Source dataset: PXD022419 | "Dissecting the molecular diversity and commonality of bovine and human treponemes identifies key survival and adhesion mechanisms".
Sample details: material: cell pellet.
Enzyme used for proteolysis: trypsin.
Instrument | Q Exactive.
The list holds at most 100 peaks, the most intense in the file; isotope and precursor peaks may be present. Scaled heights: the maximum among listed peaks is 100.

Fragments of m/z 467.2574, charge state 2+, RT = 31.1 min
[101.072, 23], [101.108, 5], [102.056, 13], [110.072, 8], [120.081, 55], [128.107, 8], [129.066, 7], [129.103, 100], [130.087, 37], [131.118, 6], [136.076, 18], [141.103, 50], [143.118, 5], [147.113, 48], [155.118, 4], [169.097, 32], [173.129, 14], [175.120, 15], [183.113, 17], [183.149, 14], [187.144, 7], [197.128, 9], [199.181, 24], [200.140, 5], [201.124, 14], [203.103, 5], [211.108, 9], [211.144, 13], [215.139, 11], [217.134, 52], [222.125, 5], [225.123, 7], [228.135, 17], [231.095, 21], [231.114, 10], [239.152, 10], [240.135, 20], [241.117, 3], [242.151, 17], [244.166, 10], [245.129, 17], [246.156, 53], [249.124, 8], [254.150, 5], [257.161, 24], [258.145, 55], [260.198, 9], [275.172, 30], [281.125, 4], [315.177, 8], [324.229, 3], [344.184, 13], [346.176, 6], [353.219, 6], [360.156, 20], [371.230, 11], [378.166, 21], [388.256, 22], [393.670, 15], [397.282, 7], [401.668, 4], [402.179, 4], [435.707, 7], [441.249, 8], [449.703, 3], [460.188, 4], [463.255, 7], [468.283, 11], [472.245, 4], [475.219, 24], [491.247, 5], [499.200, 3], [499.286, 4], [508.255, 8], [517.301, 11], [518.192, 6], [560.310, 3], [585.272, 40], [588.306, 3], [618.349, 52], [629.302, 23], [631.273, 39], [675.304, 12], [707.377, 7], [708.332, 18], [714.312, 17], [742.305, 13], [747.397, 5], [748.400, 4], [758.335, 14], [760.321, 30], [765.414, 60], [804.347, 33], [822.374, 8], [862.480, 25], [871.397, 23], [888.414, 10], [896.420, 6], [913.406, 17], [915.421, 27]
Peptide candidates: {"APFTEIQK": 0.99}
Modifications: none
Calculated monoisotopic mass: 932.4967 Da
Explained intensity: 44%
Bond coverage: 6 of 7
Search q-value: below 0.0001
Protein: Uncharacterized protein (HMPREF9195_01223, A0AA87NUK7)
Location: 268-275
Neutral mass: 932.500 Da
Residues whose order the peaks leave open: A1-P2
Marked peaks: 129.10 [y1-H2O], 765.41 [y6], 120.08 [F immonium], 258.15 [y2-NH3], 618.35 [y5], 141.10 [a2], 147.11 [y1], 130.09 [y1-NH3], 169.10 [b2], 275.17 [y2], 475.22 [PFTE internal], 257.16 [y2-H2O], 101.07 [Q immonium], 388.26 [y3], 378.17 [FTE internal], 360.16 [FTE-H2O internal], 102.06 [E immonium], 344.18 [TEI internal], 517.30 [y4], 371.23 [y3-NH3], 346.18 [PFT internal], 491.25 [FTEI internal], 747.40 [y6-H2O], 101.11 [K immonium], 748.40 [y6-H2O M+1], 499.29 [y4-H2O], 472.25 [TEIQ internal], 588.31 [PFTEI internal]